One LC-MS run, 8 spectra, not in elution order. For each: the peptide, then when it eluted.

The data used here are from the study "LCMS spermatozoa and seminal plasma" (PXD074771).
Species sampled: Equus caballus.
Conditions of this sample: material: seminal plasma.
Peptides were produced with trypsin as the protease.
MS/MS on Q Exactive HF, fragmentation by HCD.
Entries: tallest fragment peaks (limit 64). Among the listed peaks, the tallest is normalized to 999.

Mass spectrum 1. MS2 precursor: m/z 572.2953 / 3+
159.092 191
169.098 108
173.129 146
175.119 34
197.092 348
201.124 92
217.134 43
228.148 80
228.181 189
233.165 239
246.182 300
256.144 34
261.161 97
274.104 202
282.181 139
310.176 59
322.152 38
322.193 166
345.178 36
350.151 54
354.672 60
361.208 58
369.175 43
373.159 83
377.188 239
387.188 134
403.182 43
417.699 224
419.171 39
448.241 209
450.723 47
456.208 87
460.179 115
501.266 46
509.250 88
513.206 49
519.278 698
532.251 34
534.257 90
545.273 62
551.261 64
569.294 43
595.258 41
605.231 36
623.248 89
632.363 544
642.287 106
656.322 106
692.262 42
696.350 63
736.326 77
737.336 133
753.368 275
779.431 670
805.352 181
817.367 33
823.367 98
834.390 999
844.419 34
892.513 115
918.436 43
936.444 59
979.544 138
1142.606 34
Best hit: ISGEWYSIFLASDVK - 99%
Fragment annotation:
159.092 191 imm. W
169.098 108 unknown
173.129 146 a(2)
175.119 34 unknown
197.092 348 unknown
201.124 92 b(2)
217.134 43 unknown
228.148 80 unknown
228.181 189 unknown
233.165 239 int(IF-CO)
246.182 300 y(2)
256.144 34 unknown
261.161 97 int(IF)
274.104 202 int(SGE)
282.181 139 unknown
310.176 59 unknown
322.152 38 unknown
322.193 166 unknown
345.178 36 unknown
350.151 54 int(WY)
354.672 60 unknown
361.208 58 y(3)
369.175 43 b(4)-H2O
373.159 83 unknown
377.188 239 unknown
387.188 134 b(4)
403.182 43 unknown
417.699 224 unknown
419.171 39 unknown
448.241 209 y(4)
450.723 47 unknown
456.208 87 unknown
460.179 115 unknown
501.266 46 y(5)-H2O
509.250 88 unknown
513.206 49 unknown
519.278 698 y(5)
532.251 34 unknown
534.257 90 unknown
545.273 62 unknown
551.261 64 unknown
569.294 43 unknown
595.258 41 unknown
605.231 36 unknown
623.248 89 unknown
632.363 544 y(6)
642.287 106 unknown
656.322 106 unknown
692.262 42 unknown
696.350 63 unknown
736.326 77 b(6)
737.336 133 unknown
753.368 275 unknown
779.431 670 y(7)
805.352 181 b(7)-H2O
817.367 33 unknown
823.367 98 b(7)
834.390 999 unknown
844.419 34 unknown
892.513 115 y(8)
918.436 43 b(8)-H2O
936.444 59 b(8)
979.544 138 y(9)
1142.606 34 y(10)
RT (min): 46.6

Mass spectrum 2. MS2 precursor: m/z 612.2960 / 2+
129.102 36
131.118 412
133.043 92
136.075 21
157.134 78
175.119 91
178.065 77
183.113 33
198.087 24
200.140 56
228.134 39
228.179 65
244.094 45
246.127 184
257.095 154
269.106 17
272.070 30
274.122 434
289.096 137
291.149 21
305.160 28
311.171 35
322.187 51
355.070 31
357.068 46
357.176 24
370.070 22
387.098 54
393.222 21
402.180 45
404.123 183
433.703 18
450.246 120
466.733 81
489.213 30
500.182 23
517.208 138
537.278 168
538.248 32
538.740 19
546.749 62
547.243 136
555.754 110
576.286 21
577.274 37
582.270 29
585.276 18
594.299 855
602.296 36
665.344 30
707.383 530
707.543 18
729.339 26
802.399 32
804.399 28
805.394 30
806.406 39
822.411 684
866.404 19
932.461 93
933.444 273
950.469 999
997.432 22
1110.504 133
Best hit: LC(cam)QDLGSGAFR - 99%
Fragment annotation:
129.102 36 unknown
131.118 412 unknown
133.043 92 imm. C(cam)
136.075 21 unknown
157.134 78 unknown
175.119 91 y(1)
178.065 77 unknown
183.113 33 unknown
198.087 24 unknown
200.140 56 unknown
228.134 39 unknown
228.179 65 unknown
244.094 45 int(QD)
246.127 184 a(2)
257.095 154 unknown
269.106 17 unknown
272.070 30 unknown
274.122 434 b(2)
289.096 137 int(C(cam)Q)
291.149 21 unknown
305.160 28 y(2)-NH3
311.171 35 unknown
322.187 51 y(2)
355.070 31 unknown
357.068 46 unknown
357.176 24 int(QDL)
370.070 22 unknown
387.098 54 unknown
393.222 21 y(3)
402.180 45 b(3)
404.123 183 int(C(cam)QD)
433.703 18 unknown
450.246 120 y(4)
466.733 81 y(9)-H2O++
489.213 30 a(4)
500.182 23 b(4)-NH3
517.208 138 b(4)
537.278 168 y(5)
538.248 32 unknown
538.740 19 unknown
546.749 62 y(10)-H2O++
547.243 136 y(10)-NH3++
555.754 110 y(10)++
576.286 21 y(6)-H2O
577.274 37 y(6)-NH3
582.270 29 unknown
585.276 18 unknown
594.299 855 y(6)
602.296 36 unknown
665.344 30 unknown
707.383 530 y(7)
707.543 18 unknown
729.339 26 unknown
802.399 32 unknown
804.399 28 y(8)-H2O
805.394 30 unknown
806.406 39 unknown
822.411 684 y(8)
866.404 19 unknown
932.461 93 y(9)-H2O
933.444 273 y(9)-NH3
950.469 999 y(9)
997.432 22 unknown
1110.504 133 y(10)
Probably co-isolated: NIMHFPM(ox)YR/2 at m/z 612.79, with b(2) 228.134, y(4) 582.270, y(5) 729.339, y(6) 866.404, y(7) 997.432
RT (min): 28.1

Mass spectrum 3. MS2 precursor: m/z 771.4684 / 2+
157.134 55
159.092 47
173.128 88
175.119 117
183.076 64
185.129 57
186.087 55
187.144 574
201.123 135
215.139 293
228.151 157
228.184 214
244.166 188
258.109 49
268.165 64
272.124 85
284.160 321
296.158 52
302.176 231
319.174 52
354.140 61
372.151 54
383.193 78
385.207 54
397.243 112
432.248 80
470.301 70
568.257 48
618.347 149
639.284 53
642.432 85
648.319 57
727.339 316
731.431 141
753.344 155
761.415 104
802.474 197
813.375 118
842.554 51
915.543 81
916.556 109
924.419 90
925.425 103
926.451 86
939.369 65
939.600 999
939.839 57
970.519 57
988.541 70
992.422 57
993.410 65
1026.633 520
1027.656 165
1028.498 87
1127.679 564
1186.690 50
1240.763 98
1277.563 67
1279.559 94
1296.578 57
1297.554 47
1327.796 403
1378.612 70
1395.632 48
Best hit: TISLTSPSLALAVIR - 99%
Fragment annotation:
157.134 55 int(LA-CO)
159.092 47 unknown
173.128 88 int(IS-CO)
175.119 117 y(1)
183.076 64 unknown
185.129 57 int(LA)
186.087 55 unknown
187.144 574 a(2)
201.123 135 int(IS)
215.139 293 b(2)
228.151 157 unknown
228.184 214 unknown
244.166 188 unknown
258.109 49 unknown
268.165 64 unknown
272.124 85 int(SPS)
284.160 321 b(3)-H2O
296.158 52 unknown
302.176 231 unknown
319.174 52 unknown
354.140 61 unknown
372.151 54 unknown
383.193 78 unknown
385.207 54 int(SPSL)
397.243 112 b(4)-H2O
432.248 80 unknown
470.301 70 y(9)++
568.257 48 unknown
618.347 149 unknown
639.284 53 unknown
642.432 85 y(6)
648.319 57 unknown
727.339 316 unknown
731.431 141 unknown
753.344 155 unknown
761.415 104 unknown
802.474 197 unknown
813.375 118 unknown
842.554 51 y(8)
915.543 81 unknown
916.556 109 unknown
924.419 90 unknown
925.425 103 unknown
926.451 86 unknown
939.369 65 unknown
939.600 999 y(9)
939.839 57 unknown
970.519 57 unknown
988.541 70 unknown
992.422 57 unknown
993.410 65 unknown
1026.633 520 y(10)
1027.656 165 unknown
1028.498 87 unknown
1127.679 564 y(11)
1186.690 50 unknown
1240.763 98 y(12)
1277.563 67 unknown
1279.559 94 unknown
1296.578 57 unknown
1297.554 47 unknown
1327.796 403 y(13)
1378.612 70 unknown
1395.632 48 unknown
Probably co-isolated: EGANPGFHEAIGDVLALSVSTPK/3 at m/z 770.40, with y(2) 244.166, b(3) 258.109, b(4) 372.151, y(4) 432.248, y(6) 618.347, y(7) 731.431
RT (min): 43.1

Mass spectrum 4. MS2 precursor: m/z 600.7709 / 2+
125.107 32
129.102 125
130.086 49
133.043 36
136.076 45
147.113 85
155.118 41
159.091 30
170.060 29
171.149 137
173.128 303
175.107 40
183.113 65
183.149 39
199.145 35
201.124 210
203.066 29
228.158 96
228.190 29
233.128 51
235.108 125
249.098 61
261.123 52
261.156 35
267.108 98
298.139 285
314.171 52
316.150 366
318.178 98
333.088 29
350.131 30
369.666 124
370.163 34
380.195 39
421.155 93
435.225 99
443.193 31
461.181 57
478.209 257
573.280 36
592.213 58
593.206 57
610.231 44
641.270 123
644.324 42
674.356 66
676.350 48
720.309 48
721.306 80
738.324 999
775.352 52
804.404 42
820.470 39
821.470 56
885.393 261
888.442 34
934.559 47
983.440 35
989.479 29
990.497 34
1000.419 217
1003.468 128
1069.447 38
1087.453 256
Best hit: LSDFPYC(cam)GNK - 99%
Fragment annotation:
125.107 32 unknown
129.102 125 y(1)-H2O
130.086 49 y(1)-NH3
133.043 36 imm. C(cam)
136.076 45 imm. Y
147.113 85 y(1)
155.118 41 unknown
159.091 30 unknown
170.060 29 unknown
171.149 137 unknown
173.128 303 a(2)
175.107 40 unknown
183.113 65 b(2)-H2O
183.149 39 unknown
199.145 35 unknown
201.124 210 b(2)
203.066 29 int(SD)
228.158 96 unknown
228.190 29 unknown
233.128 51 int(PY-CO)
235.108 125 unknown
249.098 61 unknown
261.123 52 int(PY)
261.156 35 y(2)
267.108 98 unknown
298.139 285 b(3)-H2O
314.171 52 unknown
316.150 366 b(3)
318.178 98 y(3)
333.088 29 unknown
350.131 30 unknown
369.666 124 y(6)++
370.163 34 unknown
380.195 39 unknown
421.155 93 int(PYC(cam))
435.225 99 unknown
443.193 31 unknown
461.181 57 y(4)-NH3
478.209 257 y(4)
573.280 36 unknown
592.213 58 unknown
593.206 57 unknown
610.231 44 unknown
641.270 123 y(5)
644.324 42 unknown
674.356 66 unknown
676.350 48 unknown
720.309 48 unknown
721.306 80 unknown
738.324 999 y(6)
775.352 52 unknown
804.404 42 unknown
820.470 39 unknown
821.470 56 unknown
885.393 261 y(7)
888.442 34 unknown
934.559 47 unknown
983.440 35 unknown
989.479 29 unknown
990.497 34 unknown
1000.419 217 y(8)
1003.468 128 unknown
1069.447 38 y(9)-H2O
1087.453 256 y(9)
Probably co-isolated: VVDLMAHMASK/2 at m/z 601.31, with b(2) 199.145, b(3) 314.171, y(5) 573.280, y(8) 888.442, y(9) 1003.468
RT (min): 27.3

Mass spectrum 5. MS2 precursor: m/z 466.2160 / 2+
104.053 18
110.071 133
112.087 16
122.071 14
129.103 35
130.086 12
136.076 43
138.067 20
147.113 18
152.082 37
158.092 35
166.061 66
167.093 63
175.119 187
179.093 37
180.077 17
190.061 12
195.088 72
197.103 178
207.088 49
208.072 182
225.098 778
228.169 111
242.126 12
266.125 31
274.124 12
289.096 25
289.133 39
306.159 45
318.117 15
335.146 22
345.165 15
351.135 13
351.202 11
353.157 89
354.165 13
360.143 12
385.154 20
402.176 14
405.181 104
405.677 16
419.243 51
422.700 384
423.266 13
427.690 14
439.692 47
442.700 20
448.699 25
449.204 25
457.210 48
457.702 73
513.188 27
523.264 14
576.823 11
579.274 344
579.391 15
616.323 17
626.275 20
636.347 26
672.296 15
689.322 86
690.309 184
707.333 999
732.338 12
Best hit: SHQC(cam)LMR - 99%
Fragment annotation:
104.053 18 imm. M
110.071 133 imm. H
112.087 16 imm. R-NH3
122.071 14 unknown
129.103 35 unknown
130.086 12 unknown
136.076 43 unknown
138.067 20 unknown
147.113 18 unknown
152.082 37 unknown
158.092 35 y(1)-NH3
166.061 66 unknown
167.093 63 unknown
175.119 187 y(1)
179.093 37 unknown
180.077 17 unknown
190.061 12 unknown
195.088 72 unknown
197.103 178 a(2)
207.088 49 b(2)-H2O
208.072 182 unknown
225.098 778 b(2)
228.169 111 unknown
242.126 12 unknown
266.125 31 int(HQ)
274.124 12 int(C(cam)L)
289.096 25 int(QC(cam))
289.133 39 y(2)-NH3
306.159 45 y(2)
318.117 15 unknown
335.146 22 b(3)-H2O
345.165 15 unknown
351.135 13 unknown
351.202 11 unknown
353.157 89 b(3)
354.165 13 unknown
360.143 12 unknown
385.154 20 unknown
402.176 14 unknown
405.181 104 unknown
405.677 16 unknown
419.243 51 y(3)
422.700 384 y(6)++
423.266 13 unknown
427.690 14 unknown
439.692 47 unknown
442.700 20 unknown
448.699 25 unknown
449.204 25 unknown
457.210 48 precursor-H2O++
457.702 73 precursor-NH3++
513.188 27 b(4)
523.264 14 unknown
576.823 11 unknown
579.274 344 y(4)
579.391 15 unknown
616.323 17 unknown
626.275 20 b(5)
636.347 26 unknown
672.296 15 unknown
689.322 86 unknown
690.309 184 y(5)-NH3
707.333 999 y(5)
732.338 12 unknown
RT (min): 7.4

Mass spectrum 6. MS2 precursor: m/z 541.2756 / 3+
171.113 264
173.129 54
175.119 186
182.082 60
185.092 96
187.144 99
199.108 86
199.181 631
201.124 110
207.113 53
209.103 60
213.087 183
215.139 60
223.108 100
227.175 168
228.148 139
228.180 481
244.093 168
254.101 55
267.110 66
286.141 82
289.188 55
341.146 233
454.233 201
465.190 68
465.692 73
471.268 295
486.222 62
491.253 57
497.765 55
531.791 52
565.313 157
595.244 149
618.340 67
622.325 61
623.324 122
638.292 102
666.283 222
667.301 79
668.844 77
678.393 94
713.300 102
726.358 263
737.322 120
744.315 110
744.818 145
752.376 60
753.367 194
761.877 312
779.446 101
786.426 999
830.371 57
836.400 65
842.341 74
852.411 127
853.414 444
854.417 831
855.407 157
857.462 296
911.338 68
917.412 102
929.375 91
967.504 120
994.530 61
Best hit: VADINDHAPAFPQAR - 99%
Fragment annotation:
171.113 264 b(2)
173.129 54 unknown
175.119 186 y(1)
182.082 60 unknown
185.092 96 unknown
187.144 99 unknown
199.108 86 unknown
199.181 631 unknown
201.124 110 unknown
207.113 53 unknown
209.103 60 unknown
213.087 183 unknown
215.139 60 unknown
223.108 100 unknown
227.175 168 unknown
228.148 139 y(2)-H2O
228.180 481 unknown
244.093 168 unknown
254.101 55 unknown
267.110 66 unknown
286.141 82 b(3)
289.188 55 unknown
341.146 233 unknown
454.233 201 unknown
465.190 68 unknown
465.692 73 unknown
471.268 295 y(4)
486.222 62 unknown
491.253 57 unknown
497.765 55 y(9)++
531.791 52 unknown
565.313 157 unknown
595.244 149 unknown
618.340 67 y(5)
622.325 61 unknown
623.324 122 unknown
638.292 102 unknown
666.283 222 unknown
667.301 79 unknown
668.844 77 y(12)++
678.393 94 unknown
713.300 102 unknown
726.358 263 y(13)++
737.322 120 unknown
744.315 110 unknown
744.818 145 unknown
752.376 60 unknown
753.367 194 y(14)-NH3++
761.877 312 y(14)++
779.446 101 unknown
786.426 999 y(7)
830.371 57 unknown
836.400 65 b(8)
842.341 74 unknown
852.411 127 unknown
853.414 444 unknown
854.417 831 unknown
855.407 157 unknown
857.462 296 y(8)
911.338 68 unknown
917.412 102 unknown
929.375 91 unknown
967.504 120 unknown
994.530 61 y(9)
RT (min): 27.1

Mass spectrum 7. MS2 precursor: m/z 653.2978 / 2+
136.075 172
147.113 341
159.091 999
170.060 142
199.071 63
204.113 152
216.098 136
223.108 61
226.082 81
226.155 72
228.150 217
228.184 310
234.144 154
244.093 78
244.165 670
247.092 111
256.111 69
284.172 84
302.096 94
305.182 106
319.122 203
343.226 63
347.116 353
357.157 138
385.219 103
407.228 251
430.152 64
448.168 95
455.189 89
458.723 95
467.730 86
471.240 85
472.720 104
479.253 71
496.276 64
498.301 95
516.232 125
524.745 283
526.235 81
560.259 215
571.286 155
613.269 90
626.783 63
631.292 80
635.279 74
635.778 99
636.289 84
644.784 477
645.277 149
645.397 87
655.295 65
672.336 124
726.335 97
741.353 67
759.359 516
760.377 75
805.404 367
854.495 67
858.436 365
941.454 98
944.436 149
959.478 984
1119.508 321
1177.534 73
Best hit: WC(cam)TVSTHEASK - 99%
Fragment annotation:
136.075 172 unknown
147.113 341 y(1)
159.091 999 imm. W
170.060 142 unknown
199.071 63 unknown
204.113 152 unknown
216.098 136 unknown
223.108 61 unknown
226.082 81 unknown
226.155 72 unknown
228.150 217 unknown
228.184 310 unknown
234.144 154 y(2)
244.093 78 unknown
244.165 670 unknown
247.092 111 unknown
256.111 69 unknown
284.172 84 unknown
302.096 94 unknown
305.182 106 y(3)
319.122 203 a(2)
343.226 63 unknown
347.116 353 b(2)
357.157 138 unknown
385.219 103 unknown
407.228 251 unknown
430.152 64 b(3)-H2O
448.168 95 b(3)
455.189 89 int(STHE)
458.723 95 unknown
467.730 86 unknown
471.240 85 y(9)-H2O++
472.720 104 unknown
479.253 71 unknown
496.276 64 unknown
498.301 95 unknown
516.232 125 unknown
524.745 283 unknown
526.235 81 unknown
560.259 215 y(10)++
571.286 155 y(5)
613.269 90 unknown
626.783 63 unknown
631.292 80 unknown
635.279 74 unknown
635.778 99 unknown
636.289 84 unknown
644.784 477 precursor-NH3++
645.277 149 unknown
645.397 87 unknown
655.295 65 y(6)-NH3
672.336 124 y(6)
726.335 97 unknown
741.353 67 y(7)-H2O
759.359 516 y(7)
760.377 75 unknown
805.404 367 unknown
854.495 67 unknown
858.436 365 y(8)
941.454 98 unknown
944.436 149 unknown
959.478 984 y(9)
1119.508 321 y(10)
1177.534 73 unknown
RT (min): 15.3

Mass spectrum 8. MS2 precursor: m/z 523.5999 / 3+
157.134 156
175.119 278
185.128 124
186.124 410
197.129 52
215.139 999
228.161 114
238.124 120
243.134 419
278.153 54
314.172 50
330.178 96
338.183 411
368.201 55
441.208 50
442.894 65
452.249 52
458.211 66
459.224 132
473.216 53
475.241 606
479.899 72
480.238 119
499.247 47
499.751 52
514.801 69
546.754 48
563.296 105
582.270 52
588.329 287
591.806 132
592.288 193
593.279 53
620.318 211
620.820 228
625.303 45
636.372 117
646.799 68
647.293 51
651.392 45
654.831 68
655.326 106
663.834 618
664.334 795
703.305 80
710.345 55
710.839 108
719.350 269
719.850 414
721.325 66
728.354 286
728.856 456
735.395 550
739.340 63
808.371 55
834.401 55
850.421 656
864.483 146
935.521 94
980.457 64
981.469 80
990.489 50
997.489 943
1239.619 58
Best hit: IESGGKFDFLHYR - 99%
Fragment annotation:
157.134 156 unknown
175.119 278 y(1)
185.128 124 unknown
186.124 410 int(GK)
197.129 52 unknown
215.139 999 a(2)
228.161 114 unknown
238.124 120 y(3)++
243.134 419 b(2)
278.153 54 unknown
314.172 50 unknown
330.178 96 int(SGGK)
338.183 411 y(2)
368.201 55 y(5)++
441.208 50 unknown
442.894 65 y(11)+++
452.249 52 unknown
458.211 66 y(3)-NH3
459.224 132 unknown
473.216 53 unknown
475.241 606 y(3)
479.899 72 unknown
480.238 119 unknown
499.247 47 y(7)++
499.751 52 y(7)++ isotope
514.801 69 unknown
546.754 48 unknown
563.296 105 y(8)++
582.270 52 unknown
588.329 287 y(4)
591.806 132 y(9)++
592.288 193 unknown
593.279 53 unknown
620.318 211 y(10)++
620.820 228 y(10)++ isotope
625.303 45 unknown
636.372 117 unknown
646.799 68 unknown
647.293 51 unknown
651.392 45 unknown
654.831 68 y(11)-H2O++
655.326 106 y(11)-NH3++
663.834 618 y(11)++
664.334 795 y(11)++ isotope
703.305 80 unknown
710.345 55 unknown
710.839 108 unknown
719.350 269 y(12)-H2O++
719.850 414 y(12)-H2O++ isotope
721.325 66 unknown
728.354 286 y(12)++
728.856 456 y(12)++ isotope
735.395 550 y(5)
739.340 63 unknown
808.371 55 unknown
834.401 55 b(8)
850.421 656 y(6)
864.483 146 unknown
935.521 94 unknown
980.457 64 y(7)-NH3
981.469 80 b(9)
990.489 50 unknown
997.489 943 y(7)
1239.619 58 y(10)
RT (min): 30.7